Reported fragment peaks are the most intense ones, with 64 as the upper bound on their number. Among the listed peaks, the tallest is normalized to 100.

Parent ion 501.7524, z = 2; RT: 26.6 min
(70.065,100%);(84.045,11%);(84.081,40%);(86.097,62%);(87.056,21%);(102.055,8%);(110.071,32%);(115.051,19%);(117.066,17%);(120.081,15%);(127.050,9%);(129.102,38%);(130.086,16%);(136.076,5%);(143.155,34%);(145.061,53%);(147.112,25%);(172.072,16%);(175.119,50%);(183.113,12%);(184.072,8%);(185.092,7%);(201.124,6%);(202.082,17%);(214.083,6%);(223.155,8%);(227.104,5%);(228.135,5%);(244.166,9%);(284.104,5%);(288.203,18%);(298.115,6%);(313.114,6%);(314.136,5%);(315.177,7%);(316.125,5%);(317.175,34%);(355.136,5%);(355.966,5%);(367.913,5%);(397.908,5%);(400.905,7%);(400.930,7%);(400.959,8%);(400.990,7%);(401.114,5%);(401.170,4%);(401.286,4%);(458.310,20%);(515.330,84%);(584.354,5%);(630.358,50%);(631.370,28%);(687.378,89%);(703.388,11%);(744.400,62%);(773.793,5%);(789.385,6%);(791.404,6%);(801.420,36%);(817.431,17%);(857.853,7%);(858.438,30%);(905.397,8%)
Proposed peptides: {"SGGGGGN[Deamidated]GGLIR": "secure"}
Elemental formula: C39H67N15O16 | Theoretical neutral mass: 1001.4890 Da | Mass error: +1.2 ppm | Backbone bonds with an ion: 10 of 11 | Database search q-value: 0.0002
Matched peaks: y1 175.119, y2 288.203, y3 401.286, y4 458.310, y5 515.330, y6 630.358, y7 687.378, y8 744.400, y9 801.420, y10 858.438, b2 145.061, b3 202.082, b5 316.125, b2-H2O 127.050, b3-H2O 184.072, b5-H2O 298.115, b6-H2O 355.136, a2 117.066, internal GG-CO 87.056, internal GG 115.051, internal GGG 172.072, internal GGL 228.135, immonium L/I 86.097

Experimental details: Sample: Schistosoma mansoni. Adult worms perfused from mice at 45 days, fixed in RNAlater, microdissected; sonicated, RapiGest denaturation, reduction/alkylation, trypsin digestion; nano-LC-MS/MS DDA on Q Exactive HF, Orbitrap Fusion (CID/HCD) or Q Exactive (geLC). The sample: material: esophageal fragment; time: adult, 45 days after mouse infection. The proteins were cleaved with trypsin.